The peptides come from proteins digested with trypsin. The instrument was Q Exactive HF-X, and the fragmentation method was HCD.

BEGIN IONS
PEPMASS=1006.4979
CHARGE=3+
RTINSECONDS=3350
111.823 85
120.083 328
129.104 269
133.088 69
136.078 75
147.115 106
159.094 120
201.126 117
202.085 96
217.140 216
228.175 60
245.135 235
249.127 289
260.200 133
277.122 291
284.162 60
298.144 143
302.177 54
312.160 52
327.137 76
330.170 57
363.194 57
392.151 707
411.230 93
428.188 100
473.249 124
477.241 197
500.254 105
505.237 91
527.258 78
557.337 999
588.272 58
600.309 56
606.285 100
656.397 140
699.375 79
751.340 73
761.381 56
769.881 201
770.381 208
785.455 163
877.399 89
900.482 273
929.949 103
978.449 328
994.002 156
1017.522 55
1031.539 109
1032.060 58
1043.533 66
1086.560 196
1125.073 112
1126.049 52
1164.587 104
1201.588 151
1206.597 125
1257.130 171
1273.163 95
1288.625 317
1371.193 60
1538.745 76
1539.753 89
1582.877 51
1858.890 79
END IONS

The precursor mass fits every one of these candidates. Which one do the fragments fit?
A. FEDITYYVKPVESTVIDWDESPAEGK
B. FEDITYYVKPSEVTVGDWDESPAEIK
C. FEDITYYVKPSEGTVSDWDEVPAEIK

C - FEDITYYVKPSEGTVSDWDEVPAEIK. Series b and y, matched ions: 12 for A, 14 for B and 19 for C.

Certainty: high
Ion assignments:
F immonium	120.083
y_1-H2O	129.104
Y immonium	136.078
y_1	147.115
W immonium	159.094
internal-TV	201.126
internal-VK	228.175
a_2	249.127
y_2	260.200
b_2	277.122
internal-PAE	298.144
internal-DIT-H2O	312.160
internal-YY	327.137
internal-DIT	330.170
b_3	392.151
internal-PAEI	411.230
internal-TYY	428.188
a_4	477.241
b_4	505.237
internal-TYYV	527.258
y_5	557.337
b_5-H2O	588.272
b_5	606.285
b_6-H2O	751.340
y_7	785.455
y_8	900.482
y_17^2	929.949
y_18^2	994.002
y_19^2	1043.533
y_9	1086.560
y_20^2	1125.073
y_10	1201.588
y_21^2	1206.597
y_22^2	1257.130
y_11	1288.625
y_24^2	1371.193
y_17	1858.890